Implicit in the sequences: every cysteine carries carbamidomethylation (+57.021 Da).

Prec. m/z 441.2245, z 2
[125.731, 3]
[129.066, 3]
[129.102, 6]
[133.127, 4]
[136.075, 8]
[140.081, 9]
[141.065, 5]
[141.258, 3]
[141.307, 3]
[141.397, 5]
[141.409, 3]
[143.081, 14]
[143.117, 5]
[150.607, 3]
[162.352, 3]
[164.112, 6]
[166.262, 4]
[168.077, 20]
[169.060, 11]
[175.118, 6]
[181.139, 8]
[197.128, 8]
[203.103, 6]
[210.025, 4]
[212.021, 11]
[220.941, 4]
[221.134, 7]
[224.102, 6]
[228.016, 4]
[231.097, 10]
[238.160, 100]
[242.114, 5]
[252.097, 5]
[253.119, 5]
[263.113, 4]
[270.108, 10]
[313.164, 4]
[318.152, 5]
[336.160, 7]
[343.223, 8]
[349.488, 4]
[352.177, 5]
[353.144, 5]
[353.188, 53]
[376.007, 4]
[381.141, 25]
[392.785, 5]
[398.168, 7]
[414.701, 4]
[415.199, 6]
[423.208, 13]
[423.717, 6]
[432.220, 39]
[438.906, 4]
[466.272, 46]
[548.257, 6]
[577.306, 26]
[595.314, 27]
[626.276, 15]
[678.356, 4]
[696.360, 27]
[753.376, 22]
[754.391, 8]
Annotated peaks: 181.139 [y1]; 238.160 [y2]; 353.188 [y3]; 466.272 [y4]; 595.314 [y5]; 696.360 [y6]; 753.376 [y7]; 164.112 [y1-NH3]; 221.134 [y2-NH3]; 336.160 [y3-NH3]; 577.306 [y5-H2O]; 678.356 [y6-H2O]; 168.077 [b2-H2O]; 169.060 [b2-NH3]; 270.108 [b3-NH3]; 398.168 [b4-H2O]; 626.276 [b6-H2O]; 432.220 [p-H2O++]; 203.103 [internal-TE-CO]; 231.097 [internal-TE]
Top candidate: QGTEIDGR[+6.0201] 0.99
PTMs: a heavy SILAC label on R8
Error: -0.2 ppm
Intensity explained: 64%
Cleavages seen: 7 of 7
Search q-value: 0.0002
From protein: Nucleolin (NCL, P19338)
Protein positions: 450-457
Taxon: Homo sapiens
Neutral mass: 880.434 Da
Order not shown by the fragments: none

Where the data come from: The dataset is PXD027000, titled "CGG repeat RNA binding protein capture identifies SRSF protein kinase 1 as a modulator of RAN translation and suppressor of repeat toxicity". Taxonomy: Homo sapiens. Experimental condition: strain: HEK293T; material: cells; extract: FLAG pull-down of PP7-tagged RNA. Peptides were produced with trypsin as the protease. Fragmentation by HCD; spectra measured on Orbitrap Fusion.